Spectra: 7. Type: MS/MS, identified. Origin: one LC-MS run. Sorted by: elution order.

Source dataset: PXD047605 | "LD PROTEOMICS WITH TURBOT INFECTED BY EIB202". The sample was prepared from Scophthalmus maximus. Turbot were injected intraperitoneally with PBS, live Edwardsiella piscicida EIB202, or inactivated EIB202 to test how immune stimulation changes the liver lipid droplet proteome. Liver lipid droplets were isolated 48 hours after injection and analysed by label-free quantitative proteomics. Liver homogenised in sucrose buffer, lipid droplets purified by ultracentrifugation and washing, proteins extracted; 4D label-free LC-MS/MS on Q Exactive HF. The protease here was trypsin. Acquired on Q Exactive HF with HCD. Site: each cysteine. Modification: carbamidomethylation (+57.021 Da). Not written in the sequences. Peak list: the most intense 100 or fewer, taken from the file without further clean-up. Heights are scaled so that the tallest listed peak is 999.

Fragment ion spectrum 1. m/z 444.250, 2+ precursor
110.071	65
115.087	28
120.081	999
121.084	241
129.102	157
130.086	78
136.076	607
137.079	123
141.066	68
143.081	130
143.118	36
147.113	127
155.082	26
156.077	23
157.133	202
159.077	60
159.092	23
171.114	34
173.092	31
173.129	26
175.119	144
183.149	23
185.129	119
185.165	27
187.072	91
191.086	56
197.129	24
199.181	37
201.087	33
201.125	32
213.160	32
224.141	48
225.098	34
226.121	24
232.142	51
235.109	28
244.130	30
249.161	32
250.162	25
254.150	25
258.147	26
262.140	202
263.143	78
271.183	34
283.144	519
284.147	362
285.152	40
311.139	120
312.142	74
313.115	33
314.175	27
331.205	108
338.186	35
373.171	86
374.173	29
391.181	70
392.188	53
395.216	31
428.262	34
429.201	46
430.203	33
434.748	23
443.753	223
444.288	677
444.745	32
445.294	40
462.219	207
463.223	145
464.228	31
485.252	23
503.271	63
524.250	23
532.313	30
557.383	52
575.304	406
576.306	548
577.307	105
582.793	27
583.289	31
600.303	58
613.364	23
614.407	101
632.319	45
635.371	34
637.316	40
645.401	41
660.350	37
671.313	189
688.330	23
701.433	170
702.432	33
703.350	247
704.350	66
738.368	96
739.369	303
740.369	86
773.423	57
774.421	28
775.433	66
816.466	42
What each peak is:
- y1 +R, 175.119
- y2 +G, 232.142
- y3 +V, 331.205
- y5 +LL, 557.383
- y6 +G, 614.407
- y7 +S, 701.433
- y8 +D, 816.466
- b2 +AD, 187.072
- b4-18, 313.115
- a2, 159.077
- y7 isotope, 702.432
Hits:
* ADSGLLVGR [very likely]
Formula: C37H66N12O13
Calculated monoisotopic mass: 886.4872 Da
Residues the ladder does not order: none

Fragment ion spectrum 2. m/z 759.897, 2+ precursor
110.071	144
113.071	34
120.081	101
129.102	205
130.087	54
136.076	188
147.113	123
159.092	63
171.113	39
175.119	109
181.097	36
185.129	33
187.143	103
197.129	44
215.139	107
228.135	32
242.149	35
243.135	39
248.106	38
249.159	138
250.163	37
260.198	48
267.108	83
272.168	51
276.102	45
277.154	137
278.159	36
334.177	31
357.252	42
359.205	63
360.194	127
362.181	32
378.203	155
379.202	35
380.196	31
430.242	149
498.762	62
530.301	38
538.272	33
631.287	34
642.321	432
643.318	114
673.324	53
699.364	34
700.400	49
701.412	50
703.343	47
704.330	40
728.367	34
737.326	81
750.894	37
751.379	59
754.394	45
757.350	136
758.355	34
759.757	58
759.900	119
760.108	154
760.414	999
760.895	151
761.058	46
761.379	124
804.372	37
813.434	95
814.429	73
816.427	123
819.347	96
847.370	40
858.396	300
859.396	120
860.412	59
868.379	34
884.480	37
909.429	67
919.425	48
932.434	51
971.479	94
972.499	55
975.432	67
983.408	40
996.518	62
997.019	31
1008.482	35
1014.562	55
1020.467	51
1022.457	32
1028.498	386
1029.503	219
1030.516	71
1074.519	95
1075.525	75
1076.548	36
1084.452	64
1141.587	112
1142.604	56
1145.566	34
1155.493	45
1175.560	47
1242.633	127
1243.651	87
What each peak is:
- y1 +R, 175.119
- y3 +PS, 359.205
- y4 +A, 430.242
- y6 +PD, 642.321
- y7 +D, 757.350
- y8 +T, 858.396
- y9 +L, 971.479
- y10 +G, 1028.498
- y11 +L, 1141.587
- y12 +T, 1242.633
- b2 +LY, 277.154
- b3 +T, 378.203
- b3-18, 360.194
- b5-18, 530.301
- a2, 249.159
- parent-18^2, 750.894
- parent-17^2, 751.379
- parent^2, 759.900
- int(LG), 171.113
- int(TL-28), 187.143
- int(TL-18), 197.129
- int(TL), 215.139
- Y immonium, 136.076
- a2 isotope, 250.163
- b2 isotope, 278.159
- y7 isotope, 758.355
- y8 isotope, 859.396
- y10 isotope, 1029.503
Hits:
* LYTLGLTDPDAPSR [near certain]
Formula: C67H107N17O23
Calculated monoisotopic mass: 1517.7726 Da
Residues the ladder does not order: L1-Y2, P9-D10, P12-S13

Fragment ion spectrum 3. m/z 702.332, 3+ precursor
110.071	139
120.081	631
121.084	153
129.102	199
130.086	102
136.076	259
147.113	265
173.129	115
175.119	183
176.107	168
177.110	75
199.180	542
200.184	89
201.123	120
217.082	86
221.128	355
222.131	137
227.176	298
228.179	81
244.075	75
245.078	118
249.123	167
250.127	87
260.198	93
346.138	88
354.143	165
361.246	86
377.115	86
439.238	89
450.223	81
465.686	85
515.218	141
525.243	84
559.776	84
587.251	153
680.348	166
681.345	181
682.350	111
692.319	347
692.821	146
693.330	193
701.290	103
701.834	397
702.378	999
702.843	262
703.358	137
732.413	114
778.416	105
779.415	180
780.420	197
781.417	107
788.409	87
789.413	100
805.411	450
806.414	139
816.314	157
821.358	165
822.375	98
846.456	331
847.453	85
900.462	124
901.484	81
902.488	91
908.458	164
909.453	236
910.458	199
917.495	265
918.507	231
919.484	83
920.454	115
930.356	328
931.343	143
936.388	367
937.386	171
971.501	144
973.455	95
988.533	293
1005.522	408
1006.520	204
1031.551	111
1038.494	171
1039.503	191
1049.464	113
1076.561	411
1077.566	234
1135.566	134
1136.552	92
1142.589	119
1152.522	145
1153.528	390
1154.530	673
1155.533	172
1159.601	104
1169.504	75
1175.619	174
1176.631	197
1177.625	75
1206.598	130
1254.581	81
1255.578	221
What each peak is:
- y1 +K, 147.113
- y4 +STD, 450.223
- y6 +NQ, 692.319
- y7 +L, 805.411
- y9 +SL, 1005.522
- y10 +A, 1076.561
- y11 +V, 1175.619
- b3 +NM[+15.9949]D, 377.115
- b5 +PL, 587.251
- b7 +ND, 816.314
- b8 +N, 930.356
- y1-18, 129.102
- y1-17, 130.086
- y8-18, 900.462
- b2-18, 244.075
- b11-18, 1169.504
- y7 isotope, 806.414
- y9 isotope, 1006.520
- y10 isotope, 1077.566
- y11 isotope, 1176.631
- y11 2nd isotope, 1177.625
Hits:
* NM[+15.9949]DPLNDNVASLLNQSTDK [near certain]
Formula: C85H141N25O35S
Calculated monoisotopic mass: 2103.9743 Da
Residues the ladder does not order: N1-D3, P4-L5, N6-D7, S11-L12, N14-Q15, S16-D18
Another precursor seems to contribute: LLSLTNEEAM[+15.9949]AANEELTIK/3 at m/z 702.69, with b2 227.176, y2 260.198, y3 361.246, y6 732.413, y7 846.456, y8 917.495, b9 971.501, y9 988.533, y10 1135.566, y11 1206.598

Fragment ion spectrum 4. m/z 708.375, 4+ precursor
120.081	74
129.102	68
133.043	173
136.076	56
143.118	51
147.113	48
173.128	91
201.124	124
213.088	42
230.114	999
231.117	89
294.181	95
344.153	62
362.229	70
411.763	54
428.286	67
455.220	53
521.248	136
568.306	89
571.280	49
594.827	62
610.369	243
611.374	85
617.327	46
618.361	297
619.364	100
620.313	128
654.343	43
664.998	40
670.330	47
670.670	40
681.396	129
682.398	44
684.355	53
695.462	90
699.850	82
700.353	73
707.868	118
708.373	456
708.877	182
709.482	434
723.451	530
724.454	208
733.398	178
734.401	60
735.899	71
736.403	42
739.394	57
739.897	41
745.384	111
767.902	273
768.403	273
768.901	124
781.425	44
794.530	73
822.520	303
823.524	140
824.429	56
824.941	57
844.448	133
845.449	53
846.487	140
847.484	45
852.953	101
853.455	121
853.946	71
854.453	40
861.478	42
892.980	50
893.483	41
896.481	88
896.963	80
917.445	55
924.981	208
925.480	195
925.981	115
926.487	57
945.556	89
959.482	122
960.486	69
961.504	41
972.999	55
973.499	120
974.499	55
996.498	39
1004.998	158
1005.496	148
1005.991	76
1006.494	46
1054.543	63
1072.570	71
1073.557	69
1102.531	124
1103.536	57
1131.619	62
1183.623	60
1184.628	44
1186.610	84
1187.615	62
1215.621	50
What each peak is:
- y1 +K, 147.113
- y2 +F, 294.181
- y5 +PQV, 618.361
- y6 +D, 733.398
- y7 +K, 861.478
- y11^2, 654.343
- y13^2 +GL, 739.394
- y14^2 +G, 767.902
- y16^2 +GL, 852.953
- y17^2 +S, 896.481
- y18^2 +G, 924.981
- y19^2 +C, 1004.998
- y19^3, 670.330
- y20^2 +V, 1054.543
- b6, 610.369
- b7 +I, 723.451
- b7^2, 362.229
- b8 +V, 822.520
- b8^2, 411.763
- b12, 1183.623
- y1-18, 129.102
- y7-17, 844.448
- y14-64^2, 735.899
- y18-64^2, 892.980
- y19-64^2, 972.999
- b2-17^2, 120.081
- a8, 794.530
- C(cam) immonium, 133.043
- b6 isotope, 611.374
- y5 isotope, 619.364
- y19^3 isotope, 670.670
- b7 isotope, 724.454
- y6 isotope, 734.401
- y14-64^2 isotope, 736.403
- y13^2 isotope, 739.897
- y14^2 isotope, 768.403
- y14^2 2nd isotope, 768.901
- b8 isotope, 823.524
- y7-17 isotope, 845.449
- y16^2 isotope, 853.455
- y18-64^2 isotope, 893.483
- y18^2 isotope, 925.480
- y18^2 2nd isotope, 925.981
- y18^2 3rd isotope, 926.487
- y19-64^2 isotope, 973.499
- y19^2 isotope, 1005.496
- y19^2 2nd isotope, 1005.991
- y19^2 3rd isotope, 1006.494
- b12 isotope, 1184.628
Hits:
* VRPTVGIVCGSGLGGLADM[+15.9949]LKDPQVFK [very likely]
Formula: C124H208N34O37S2
Calculated monoisotopic mass: 2829.4881 Da
Residues the ladder does not order: V1-G6, G15-L16, A17-L20, P23-V25

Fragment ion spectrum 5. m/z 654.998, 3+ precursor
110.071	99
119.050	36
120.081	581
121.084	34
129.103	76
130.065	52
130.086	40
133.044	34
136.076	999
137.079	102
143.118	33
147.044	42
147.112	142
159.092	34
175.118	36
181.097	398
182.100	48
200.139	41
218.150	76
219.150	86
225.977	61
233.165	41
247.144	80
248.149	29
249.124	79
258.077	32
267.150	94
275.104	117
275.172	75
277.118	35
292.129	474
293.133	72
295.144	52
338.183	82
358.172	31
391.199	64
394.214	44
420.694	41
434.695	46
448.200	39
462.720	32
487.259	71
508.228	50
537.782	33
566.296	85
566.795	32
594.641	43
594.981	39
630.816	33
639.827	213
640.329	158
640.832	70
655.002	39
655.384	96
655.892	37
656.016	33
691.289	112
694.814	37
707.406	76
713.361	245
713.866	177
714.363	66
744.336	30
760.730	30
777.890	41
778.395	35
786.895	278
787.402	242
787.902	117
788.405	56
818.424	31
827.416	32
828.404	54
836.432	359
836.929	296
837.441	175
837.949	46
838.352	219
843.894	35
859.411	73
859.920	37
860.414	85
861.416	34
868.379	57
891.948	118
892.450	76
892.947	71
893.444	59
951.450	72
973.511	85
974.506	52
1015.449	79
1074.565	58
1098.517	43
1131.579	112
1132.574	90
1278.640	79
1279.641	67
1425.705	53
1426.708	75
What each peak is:
- y1 +K, 147.112
- y2 +A, 218.150
- y3 +G, 275.172
- y7, 707.406
- y9 +HE, 973.511
- y9^2, 487.259
- y10 +T, 1074.565
- y10^2, 537.782
- y11 +G, 1131.579
- y11^2, 566.296
- y12 +F, 1278.640
- y12^2, 639.827
- y13 +F, 1425.705
- y13^2, 713.361
- y14^2 +F, 786.895
- y15^2 +V, 836.432
- b2 +YQ, 292.129
- b3 +V, 391.199
- y1-18, 129.103
- y1-17, 130.086
- y2-18, 200.139
- y12-18^2, 630.816
- y14-18^2, 777.890
- y15-18^2, 827.416
- y16-17^2, 891.948
- b2-17, 275.104
- int(VF-28), 219.150
- int(VF), 247.144
- int(FF-28), 267.150
- int(FF), 295.144
- int(VFF), 394.214
- H immonium, 110.071
- F immonium, 120.081
- Y immonium, 136.076
- F immonium isotope, 121.084
- Y immonium isotope, 137.079
- int(VF) isotope, 248.149
- b2 isotope, 293.133
- y11^2 isotope, 566.795
- y12^2 isotope, 640.329
- y12^2 2nd isotope, 640.832
- y13^2 isotope, 713.866
- y13^2 2nd isotope, 714.363
- y14-18^2 isotope, 778.395
- y14^2 isotope, 787.402
- y14^2 2nd isotope, 787.902
- y14^2 3rd isotope, 788.405
- y15^2 isotope, 836.929
- y16-17^2 isotope, 892.450
- y16-17^2 2nd isotope, 892.947
- y16-17^2 3rd isotope, 893.444
- y9 isotope, 974.506
- y11 isotope, 1132.574
- y12 isotope, 1279.641
- y13 isotope, 1426.708
Hits:
* YQVFFFGTHETAFLGAK [near certain]
Formula: C96H131N21O24
Calculated monoisotopic mass: 1961.9676 Da
Residues the ladder does not order: Y1-Q2, H9-E10, T11-L14
Another precursor seems to contribute: SLHSPWCFLFNEDDAK/3 at m/z 655.96, with b3 338.183, y4 448.200, y6 691.289, y7 838.352, b7 868.379, b8 1015.449, y9 1098.517

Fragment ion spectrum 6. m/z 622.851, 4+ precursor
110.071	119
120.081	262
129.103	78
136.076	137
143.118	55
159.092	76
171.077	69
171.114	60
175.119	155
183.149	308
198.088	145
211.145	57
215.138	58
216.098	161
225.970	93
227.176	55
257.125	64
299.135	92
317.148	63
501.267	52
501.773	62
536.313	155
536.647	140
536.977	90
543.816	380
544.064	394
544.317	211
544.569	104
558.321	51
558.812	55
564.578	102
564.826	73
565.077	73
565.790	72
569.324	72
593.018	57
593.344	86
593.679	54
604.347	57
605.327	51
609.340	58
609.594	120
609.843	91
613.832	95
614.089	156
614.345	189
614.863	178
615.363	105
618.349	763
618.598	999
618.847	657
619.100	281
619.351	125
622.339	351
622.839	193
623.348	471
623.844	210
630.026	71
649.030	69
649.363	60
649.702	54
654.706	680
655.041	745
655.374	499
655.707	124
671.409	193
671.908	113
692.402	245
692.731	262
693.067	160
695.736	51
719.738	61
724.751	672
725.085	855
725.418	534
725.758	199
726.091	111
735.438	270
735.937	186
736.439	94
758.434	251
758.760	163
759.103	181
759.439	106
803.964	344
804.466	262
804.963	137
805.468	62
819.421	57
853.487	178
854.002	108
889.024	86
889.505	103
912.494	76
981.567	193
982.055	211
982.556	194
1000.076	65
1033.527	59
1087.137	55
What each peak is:
- y1 +R, 175.119
- y8^2, 501.773
- y9^2 +L, 558.321
- y10^2 +L, 614.863
- y11^2 +L, 671.409
- y12^2 +Q, 735.438
- y13^2 +H, 803.964
- y13^3, 536.313
- y14^2 +V, 853.487
- y14^3, 569.324
- y15^2 +A, 889.024
- y15^3, 593.018
- y17^2 +GQ, 981.567
- y17^3, 654.706
- y18^3 +I, 692.402
- y19^3 +P, 724.751
- y19^4, 543.816
- y20^3 +T, 758.434
- b2 +QS, 216.098
- b3 +T, 317.148
- b2-18, 198.088
- b3-18, 299.135
- b10-18^2, 501.267
- b11-17^2, 565.790
- parent-18^4, 618.349
- parent-17^4, 618.598
- int(IG-28), 143.118
- int(IG), 171.114
- int(PI-28), 183.149
- int(PI), 211.145
- int(LL), 227.176
- int(GQA), 257.125
- H immonium, 110.071
- F immonium, 120.081
- y13^3 isotope, 536.647
- y13^3 2nd isotope, 536.977
- y19^4 isotope, 544.064
- y19^4 2nd isotope, 544.317
- y19^4 3rd isotope, 544.569
- y10^2 isotope, 615.363
- parent-17^4 isotope, 618.847
- parent-17^4 2nd isotope, 619.100
- parent-17^4 3rd isotope, 619.351
- y17^3 isotope, 655.041
- y17^3 2nd isotope, 655.374
- y17^3 3rd isotope, 655.707
- y11^2 isotope, 671.908
- y18^3 isotope, 692.731
- y18^3 2nd isotope, 693.067
- y19^3 isotope, 725.085
- y19^3 2nd isotope, 725.418
- y19^3 3rd isotope, 725.758
- y12^2 isotope, 735.937
- y12^2 2nd isotope, 736.439
- y13^2 isotope, 804.466
- y13^2 2nd isotope, 804.963
- y13^2 3rd isotope, 805.468
Hits:
* QSTPIGQAVHQLLLIQAFRPDR [near certain]
Formula: C111H182N34O31
Calculated monoisotopic mass: 2487.3710 Da
Residues the ladder does not order: Q1-S2, G6-Q7, I15-D21

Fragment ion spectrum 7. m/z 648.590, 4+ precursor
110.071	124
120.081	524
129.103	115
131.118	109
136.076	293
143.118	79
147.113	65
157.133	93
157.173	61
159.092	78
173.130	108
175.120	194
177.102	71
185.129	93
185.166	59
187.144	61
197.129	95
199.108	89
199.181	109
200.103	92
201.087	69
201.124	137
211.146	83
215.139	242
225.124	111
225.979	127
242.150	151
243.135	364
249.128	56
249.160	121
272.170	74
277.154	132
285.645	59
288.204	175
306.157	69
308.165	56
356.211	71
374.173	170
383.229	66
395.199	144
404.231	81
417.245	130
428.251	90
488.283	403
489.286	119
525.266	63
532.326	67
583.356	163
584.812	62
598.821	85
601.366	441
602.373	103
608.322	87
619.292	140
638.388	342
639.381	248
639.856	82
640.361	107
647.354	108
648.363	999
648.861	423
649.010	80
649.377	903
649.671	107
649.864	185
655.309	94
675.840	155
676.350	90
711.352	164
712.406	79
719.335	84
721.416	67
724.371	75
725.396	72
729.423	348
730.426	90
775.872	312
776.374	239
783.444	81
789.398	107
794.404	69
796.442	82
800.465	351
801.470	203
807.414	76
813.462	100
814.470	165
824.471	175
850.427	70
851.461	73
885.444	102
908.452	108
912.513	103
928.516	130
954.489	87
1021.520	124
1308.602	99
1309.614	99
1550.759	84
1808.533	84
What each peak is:
- y1 +R, 175.120
- y2 +L, 288.204
- y3 +E, 417.245
- y4 +A, 488.283
- y5 +I, 601.366
- y6 +Q, 729.423
- y7 +A, 800.465
- y8 +Q, 928.516
- b2 +IE, 243.135
- b11^2, 619.292
- b12^2 +I, 675.840
- b13^2 +A, 711.352
- b14 +E, 1550.759
- b14^2, 775.872
- y5-18, 583.356
- y6-17, 712.406
- y6-18^2, 356.211
- y7-17, 783.444
- b2-18, 225.124
- a2, 215.139
- H immonium, 110.071
- y4 isotope, 489.286
- y5 isotope, 602.373
- y6 isotope, 730.426
- b14^2 isotope, 776.374
- y7 isotope, 801.470
Hits:
* IEGDVTEIHDQIAELQAQIAELR [near certain]
Formula: C111H183N31O40
Calculated monoisotopic mass: 2590.3239 Da
Residues the ladder does not order: I1-E2, G3-Q11